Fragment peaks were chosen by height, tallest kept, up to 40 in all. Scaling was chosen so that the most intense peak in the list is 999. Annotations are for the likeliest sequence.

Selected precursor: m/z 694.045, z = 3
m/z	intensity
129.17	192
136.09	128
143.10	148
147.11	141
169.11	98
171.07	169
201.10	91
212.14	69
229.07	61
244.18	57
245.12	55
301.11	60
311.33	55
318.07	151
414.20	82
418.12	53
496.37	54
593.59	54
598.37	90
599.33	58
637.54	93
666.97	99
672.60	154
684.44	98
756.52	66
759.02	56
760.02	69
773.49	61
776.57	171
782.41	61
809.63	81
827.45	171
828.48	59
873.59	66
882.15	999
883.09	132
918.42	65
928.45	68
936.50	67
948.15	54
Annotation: y1 +K at 147.11, y8 at 827.45, y8++ at 414.20, y9 +T at 928.45, y12++ +GTV at 593.59, y15++ +PK[Acetyl]V at 776.57, y17++ +PN at 882.15, y18+++ +M[Oxidation] at 637.54, b2 +GL at 171.07, b3 +M[Oxidation] at 318.07, b15++ at 782.41, b18++ +AEA at 918.42, y2-NH3 at 229.07, b13-H2O++ at 666.97, b15-H2O++ at 773.49, a2 at 143.10, y8 M+1 at 828.48
Possible identities:
1) GLM[Oxidation]PNPK[Acetyl]VGTVTPNVAEAVK (confidence 0.55)
Measured neutral mass: 2079.113 Da

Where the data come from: The peptides result from digestion with trypsin. Note that the data were acquired on Orbitrap Fusion with HCD fragmentation. Fragment m/z values are accurate only to about 0.5.